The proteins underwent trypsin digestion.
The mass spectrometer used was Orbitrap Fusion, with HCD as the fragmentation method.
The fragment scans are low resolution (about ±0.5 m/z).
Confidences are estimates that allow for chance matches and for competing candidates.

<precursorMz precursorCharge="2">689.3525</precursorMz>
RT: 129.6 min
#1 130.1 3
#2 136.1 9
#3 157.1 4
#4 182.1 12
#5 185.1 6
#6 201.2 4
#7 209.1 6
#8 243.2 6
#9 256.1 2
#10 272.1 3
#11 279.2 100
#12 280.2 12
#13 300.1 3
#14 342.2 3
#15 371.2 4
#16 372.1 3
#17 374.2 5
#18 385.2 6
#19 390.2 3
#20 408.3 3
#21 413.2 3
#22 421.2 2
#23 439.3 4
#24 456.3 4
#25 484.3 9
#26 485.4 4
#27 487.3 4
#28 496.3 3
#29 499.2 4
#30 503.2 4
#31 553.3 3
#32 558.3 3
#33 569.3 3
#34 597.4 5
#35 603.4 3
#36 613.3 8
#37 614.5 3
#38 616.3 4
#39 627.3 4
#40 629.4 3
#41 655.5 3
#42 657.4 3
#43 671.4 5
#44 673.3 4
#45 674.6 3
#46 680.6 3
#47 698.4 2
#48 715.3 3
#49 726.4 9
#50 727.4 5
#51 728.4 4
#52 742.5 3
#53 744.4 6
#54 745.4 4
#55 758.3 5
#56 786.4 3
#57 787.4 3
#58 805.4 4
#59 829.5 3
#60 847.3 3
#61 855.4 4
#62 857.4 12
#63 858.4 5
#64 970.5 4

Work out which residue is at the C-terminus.
Tyrosine, Y.

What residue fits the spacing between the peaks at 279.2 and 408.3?
The gap amounts to 129.1; the matching residue is glutamate (E) at residue mass 129.0.

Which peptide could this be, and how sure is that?
LAAEVLEMIEPY
Assignment confidence: 0.99

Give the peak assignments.
- y2, 279.2
- b8, 857.4
- y1, 182.1
- imm Y, 136.1
- b7, 726.4
- b5, 484.3
- b4, 385.2
- b2, 185.1
- b6, 597.4
- b8 M+1, 858.4
- a5, 456.3
- y4-H2O, 503.2
- b9, 970.5
- a2, 157.1
- y3-H2O, 390.2
- y3, 408.3
- a7, 698.4
- b3, 256.1

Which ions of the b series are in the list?
b2, b3, b4, b5, b6, b7, b8 and b9.

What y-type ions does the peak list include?
y1, y2 and y3.

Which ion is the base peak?
The ion at m/z 279.2 is y2, corresponding to the last 2 residues (PY), charge 1+.

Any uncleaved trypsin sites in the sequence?
Missed cleavages: none.